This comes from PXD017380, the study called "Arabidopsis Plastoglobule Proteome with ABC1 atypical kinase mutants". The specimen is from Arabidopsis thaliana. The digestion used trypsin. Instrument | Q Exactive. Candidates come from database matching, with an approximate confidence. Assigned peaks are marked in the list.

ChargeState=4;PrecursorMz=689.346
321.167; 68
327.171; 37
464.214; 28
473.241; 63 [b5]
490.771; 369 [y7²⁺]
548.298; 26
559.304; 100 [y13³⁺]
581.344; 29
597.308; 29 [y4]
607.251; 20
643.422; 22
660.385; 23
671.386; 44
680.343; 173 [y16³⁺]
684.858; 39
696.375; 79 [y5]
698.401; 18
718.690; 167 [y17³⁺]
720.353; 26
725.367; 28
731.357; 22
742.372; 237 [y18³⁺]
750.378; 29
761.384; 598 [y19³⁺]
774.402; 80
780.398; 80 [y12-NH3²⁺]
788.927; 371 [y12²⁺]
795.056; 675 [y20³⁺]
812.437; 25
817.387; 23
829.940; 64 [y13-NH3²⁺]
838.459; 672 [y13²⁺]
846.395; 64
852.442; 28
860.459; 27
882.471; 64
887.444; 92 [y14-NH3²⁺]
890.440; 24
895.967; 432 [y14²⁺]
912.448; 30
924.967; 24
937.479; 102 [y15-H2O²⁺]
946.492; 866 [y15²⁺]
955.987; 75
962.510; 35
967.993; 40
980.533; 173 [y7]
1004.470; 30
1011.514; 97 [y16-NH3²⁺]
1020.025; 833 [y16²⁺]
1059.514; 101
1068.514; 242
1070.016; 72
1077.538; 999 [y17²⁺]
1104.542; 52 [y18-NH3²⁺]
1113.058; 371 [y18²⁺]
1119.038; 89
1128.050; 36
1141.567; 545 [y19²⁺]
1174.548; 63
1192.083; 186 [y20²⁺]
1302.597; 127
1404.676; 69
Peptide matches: {"GSNITGADFTDVPLRDDQRVYLC(pam)K": 0.65}